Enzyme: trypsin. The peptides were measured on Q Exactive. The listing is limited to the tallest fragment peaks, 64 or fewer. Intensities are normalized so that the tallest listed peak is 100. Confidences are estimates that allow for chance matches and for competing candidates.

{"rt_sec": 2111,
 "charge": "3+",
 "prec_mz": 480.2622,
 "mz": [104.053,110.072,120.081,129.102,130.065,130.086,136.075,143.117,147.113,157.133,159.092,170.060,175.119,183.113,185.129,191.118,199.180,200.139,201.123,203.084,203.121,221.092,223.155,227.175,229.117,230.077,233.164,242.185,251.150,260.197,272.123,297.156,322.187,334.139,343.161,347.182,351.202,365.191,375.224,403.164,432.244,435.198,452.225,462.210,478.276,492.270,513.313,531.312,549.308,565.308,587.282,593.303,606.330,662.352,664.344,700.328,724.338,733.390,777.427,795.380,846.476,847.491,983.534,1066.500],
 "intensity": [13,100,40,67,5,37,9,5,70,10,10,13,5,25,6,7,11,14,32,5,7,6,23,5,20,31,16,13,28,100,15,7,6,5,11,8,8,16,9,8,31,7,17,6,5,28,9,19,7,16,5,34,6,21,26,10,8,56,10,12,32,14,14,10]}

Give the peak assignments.
104.053 = immonium M, 110.072 = immonium H, 129.102 = y1-18, 130.086 = y1-17, 147.113 = y1, 157.133 = int. IA-28, 185.129 = int. IA, 201.123 = a2, 203.084 = int. AM, 223.155 = int. LH-28, 229.117 = b2, 230.077 = int. DN, 242.185 = y2-18, 251.150 = int. LH, 260.197 = y2, 272.123 = int. VGD, 297.156 = b5^2, 322.187 = int. HIA, 343.161 = b3, 365.191 = int. NLH, 375.224 = y3, 403.164 = int. MVGD, 432.244 = y4, 478.276 = int. NLHI, 492.270 = y9^2, 531.312 = y5, 565.308 = a5, 593.303 = b5, 662.352 = y6, 733.390 = y7, 777.427 = b7, 846.476 = y8, 983.534 = y9

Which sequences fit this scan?
LDNLHIAMVGDLK, probability 99%